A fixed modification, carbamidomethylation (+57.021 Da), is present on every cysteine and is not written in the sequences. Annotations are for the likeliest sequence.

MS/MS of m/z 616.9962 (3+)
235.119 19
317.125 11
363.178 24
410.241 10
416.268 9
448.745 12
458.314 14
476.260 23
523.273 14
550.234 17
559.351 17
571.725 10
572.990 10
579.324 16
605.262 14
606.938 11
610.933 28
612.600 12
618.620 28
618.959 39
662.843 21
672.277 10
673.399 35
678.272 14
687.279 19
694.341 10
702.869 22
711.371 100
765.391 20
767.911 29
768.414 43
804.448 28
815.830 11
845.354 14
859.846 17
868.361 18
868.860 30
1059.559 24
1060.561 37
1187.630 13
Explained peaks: 458.314 = y4; 559.351 = y5; 673.399 = y6; 804.448 = y7; 1059.559 = y10; 1187.630 = y11; 662.843 = y12++; 711.371 = y13++; 767.911 = y14++; 523.273 = b11++; 410.241 = b5-H2O; 317.125 = internal AMN; 363.178 = internal PHQ; 476.260 = internal IPHQ; 768.414 = y14++ 13C
Proposed peptides:
  GGSIIPHQPSAMNTVLAR [0.99]
Formula: C79H133N25O24S
Calculated monoisotopic mass: 1847.9676 Da
Mass error: -0.4 ppm
Intensity explained: 48%
Bonds covered: 9 of 17
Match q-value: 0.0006
Measured neutral mass: 1847.967 Da

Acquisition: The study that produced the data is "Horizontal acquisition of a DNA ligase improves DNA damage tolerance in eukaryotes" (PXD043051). Organism of origin: Adineta vaga. Bdelloid rotifer Adineta vaga was exposed to X-ray radiation and its soluble proteome was compared with non-irradiated animals at several times after irradiation. The aim was to find proteins induced by ionizing radiation, such as a horizontally acquired DNA ligase. Sample conditions: material: whole animal soluble protein extract. enzyme=trypsin. Acquired on timsTOF Pro.